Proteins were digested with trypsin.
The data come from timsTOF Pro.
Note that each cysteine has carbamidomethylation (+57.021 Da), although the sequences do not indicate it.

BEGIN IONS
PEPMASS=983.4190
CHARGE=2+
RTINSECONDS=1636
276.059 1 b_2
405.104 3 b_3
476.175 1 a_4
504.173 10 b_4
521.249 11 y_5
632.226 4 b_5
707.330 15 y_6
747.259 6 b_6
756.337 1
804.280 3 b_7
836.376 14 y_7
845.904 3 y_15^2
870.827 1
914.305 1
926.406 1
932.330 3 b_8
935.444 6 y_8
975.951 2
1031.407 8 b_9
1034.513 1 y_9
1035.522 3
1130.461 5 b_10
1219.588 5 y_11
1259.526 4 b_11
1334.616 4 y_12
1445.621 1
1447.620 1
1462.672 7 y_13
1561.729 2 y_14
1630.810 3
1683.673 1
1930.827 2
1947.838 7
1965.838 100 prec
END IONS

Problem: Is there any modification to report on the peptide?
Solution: The answer is no.

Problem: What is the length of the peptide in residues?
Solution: Residue count: 17.

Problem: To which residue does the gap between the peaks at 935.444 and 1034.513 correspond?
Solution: Gap of 99.069 observed, consistent with residue mass 99.068 for valine (V).

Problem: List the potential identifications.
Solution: DCEVQDGQVVEWGTESK
Match probability: 99%

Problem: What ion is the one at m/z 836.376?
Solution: m/z 836.376 represents y_7, namely the last 7 residues (EWGTESK), charge 1+.

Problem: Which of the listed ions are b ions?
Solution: b2, b3, b4, b5, b6, b7, b8, b9, b10 and b11.

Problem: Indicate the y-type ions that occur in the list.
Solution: y5, y6, y7, y8, y9, y11, y12, y13, y14 and y15.

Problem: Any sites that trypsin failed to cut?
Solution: None present.